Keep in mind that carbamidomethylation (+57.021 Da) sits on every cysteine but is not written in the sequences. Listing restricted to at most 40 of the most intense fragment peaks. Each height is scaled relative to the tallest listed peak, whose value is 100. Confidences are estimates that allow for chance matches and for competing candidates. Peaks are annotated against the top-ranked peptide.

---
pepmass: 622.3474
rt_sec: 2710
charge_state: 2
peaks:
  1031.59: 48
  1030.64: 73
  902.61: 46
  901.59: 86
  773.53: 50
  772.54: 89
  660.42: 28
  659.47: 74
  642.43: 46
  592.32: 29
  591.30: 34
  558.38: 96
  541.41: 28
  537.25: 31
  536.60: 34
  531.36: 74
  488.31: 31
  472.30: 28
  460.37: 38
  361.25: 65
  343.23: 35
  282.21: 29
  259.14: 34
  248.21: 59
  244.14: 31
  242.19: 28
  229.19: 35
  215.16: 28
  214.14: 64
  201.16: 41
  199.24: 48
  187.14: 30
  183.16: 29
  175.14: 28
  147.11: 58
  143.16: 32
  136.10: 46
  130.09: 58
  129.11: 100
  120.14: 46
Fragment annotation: {"y1-H2O": 129.11, "y7": 772.54, "y8": 901.59, "y6": 659.47, "y5": 531.36, "y9": 1030.64, "y3": 361.25, "b3": 214.14, "y2": 248.21, "y1": 147.11, "y7 isotope": 773.53, "y9 isotope": 1031.59, "y8 isotope": 902.61, "y4": 460.37, "b4": 343.23, "b5": 472.30, "y6 isotope": 660.42}
Sequence: GGVEEIQAVITK
Confidence: 0.99
Elemental formula: C54H94N14O19
Calculated mass: 1242.6820 Da
Cleavages seen: 9 of 11
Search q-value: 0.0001
Protein: Uncharacterized protein (A0A913YLN5)
Protein positions: 348-359
Precursor neutral mass: 1242.680 Da

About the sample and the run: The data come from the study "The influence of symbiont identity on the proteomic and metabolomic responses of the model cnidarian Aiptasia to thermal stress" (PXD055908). The sample derives from Exaiptasia diaphana. Experimental condition: material: host tissue fraction (symbionts removed). Enzymatic digestion was performed using trypsin. Mass spectrometer Orbitrap Fusion Lumos, fragmentation HCD. MS2 resolution: low (0.5 m/z tolerance).